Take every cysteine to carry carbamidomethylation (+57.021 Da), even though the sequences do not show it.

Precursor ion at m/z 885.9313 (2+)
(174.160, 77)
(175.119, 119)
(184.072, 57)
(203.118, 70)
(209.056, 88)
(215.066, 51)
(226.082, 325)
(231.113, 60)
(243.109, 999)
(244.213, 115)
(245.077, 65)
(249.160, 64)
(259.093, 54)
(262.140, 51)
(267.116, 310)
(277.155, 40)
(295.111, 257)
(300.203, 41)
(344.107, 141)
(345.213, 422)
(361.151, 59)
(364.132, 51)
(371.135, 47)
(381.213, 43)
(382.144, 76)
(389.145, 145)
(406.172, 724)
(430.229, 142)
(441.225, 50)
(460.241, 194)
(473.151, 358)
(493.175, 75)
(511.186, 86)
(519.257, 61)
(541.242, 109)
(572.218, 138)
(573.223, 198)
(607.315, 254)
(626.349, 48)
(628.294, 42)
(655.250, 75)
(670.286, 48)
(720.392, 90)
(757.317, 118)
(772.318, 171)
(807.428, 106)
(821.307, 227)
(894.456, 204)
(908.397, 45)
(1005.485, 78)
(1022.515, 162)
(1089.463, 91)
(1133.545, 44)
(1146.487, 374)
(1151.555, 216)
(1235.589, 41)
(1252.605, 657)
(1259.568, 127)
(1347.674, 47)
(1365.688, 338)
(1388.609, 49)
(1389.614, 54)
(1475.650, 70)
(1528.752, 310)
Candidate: NQYITEQSSLFDPTK
Assignment confidence: confident, 99%
Molecular formula: C78H119N19O28 | Monoisotopic mass: 1769.8472 Da | Matched intensity: 52% | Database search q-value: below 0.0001 | From protein: Protein SEY1 homolog 1 (EHI_012280, C4LTM1) | Location: 481-495 | Organism: Entamoeba histolytica | Order not fixed by the main ion series: N1-Q2, L10-F11, P13-K15
What each peak is: 243.109 [b2], 406.172 [b3], 1252.605 [y11], 345.213 [y3], 1365.688 [y12], 226.082 [b2-NH3], 1528.752 [y13], 1151.555 [y10], 894.456 [y8], 460.241 [y4], 1022.515 [y9], 389.145 [b3-NH3], 807.428 [y7], 720.392 [y6], 1005.485 [y9-NH3], 249.160 [int. YI-CO], 519.257 [b4], 1347.674 [y12-H2O], 1133.545 [y10-H2O], 1235.589 [y11-NH3], 277.155 [int. YI]

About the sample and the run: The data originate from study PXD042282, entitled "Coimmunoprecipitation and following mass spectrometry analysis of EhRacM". Sample: Entamoeba histolytica HM-1:IMSS. The study asks which proteins bind the Rho small GTPase EhRacM, a negative regulator of macropinocytosis in Entamoeba histolytica. HA-tagged EhRacM and an empty HA vector (mock) were expressed in trophozoites, crosslinked, and immunoprecipitated with anti-HA. Three independent co-IP pairs were analysed by shotgun proteomics. The sample: strain: HM-1:IMSS; material: trophozoites; genotype: HA-EhRacM overexpression; treatment: DSP crosslinking; medium: BIS medium; extract: anti-HA co-immunoprecipitation eluate. The digest was prepared with trypsin. What were the spectra measured on? Orbitrap Fusion Lumos.